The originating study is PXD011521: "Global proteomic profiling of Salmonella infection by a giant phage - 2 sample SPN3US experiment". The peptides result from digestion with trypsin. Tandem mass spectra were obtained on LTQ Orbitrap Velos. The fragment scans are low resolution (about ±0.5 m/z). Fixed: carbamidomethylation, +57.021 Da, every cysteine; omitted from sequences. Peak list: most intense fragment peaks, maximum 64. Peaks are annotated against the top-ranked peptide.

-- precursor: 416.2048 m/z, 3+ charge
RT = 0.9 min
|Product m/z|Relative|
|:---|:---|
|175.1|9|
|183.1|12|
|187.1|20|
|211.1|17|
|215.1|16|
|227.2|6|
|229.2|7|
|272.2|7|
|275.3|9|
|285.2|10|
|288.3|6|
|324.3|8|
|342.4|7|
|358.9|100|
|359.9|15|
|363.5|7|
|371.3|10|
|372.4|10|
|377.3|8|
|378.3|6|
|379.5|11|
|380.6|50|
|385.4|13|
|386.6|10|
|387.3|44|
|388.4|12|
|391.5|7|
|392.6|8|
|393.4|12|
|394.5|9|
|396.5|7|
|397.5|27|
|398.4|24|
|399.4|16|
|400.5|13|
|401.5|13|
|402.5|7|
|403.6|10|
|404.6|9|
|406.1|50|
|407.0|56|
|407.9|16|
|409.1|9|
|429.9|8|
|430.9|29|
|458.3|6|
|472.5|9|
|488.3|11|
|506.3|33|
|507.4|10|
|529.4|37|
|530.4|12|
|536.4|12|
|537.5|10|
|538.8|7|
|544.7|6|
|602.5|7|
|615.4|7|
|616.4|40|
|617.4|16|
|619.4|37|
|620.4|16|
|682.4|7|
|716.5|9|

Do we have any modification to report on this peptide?
No, none.

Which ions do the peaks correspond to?
y1 +R (175.1); y6 (716.5); y6++ (358.9); y8++ +SG (430.9); b2 +AD (187.1); b7 (602.5); y2-H2O (285.2); y7++ or b4 (387.3)

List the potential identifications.
1. ADTVSGADRAQR (confidence 90%)

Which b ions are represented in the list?
b2 and b7.

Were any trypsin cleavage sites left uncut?
1 left uncut: after R9.

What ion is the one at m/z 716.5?
m/z 716.5 represents y6, namely the last 6 residues (ADRAQR), charge 1+.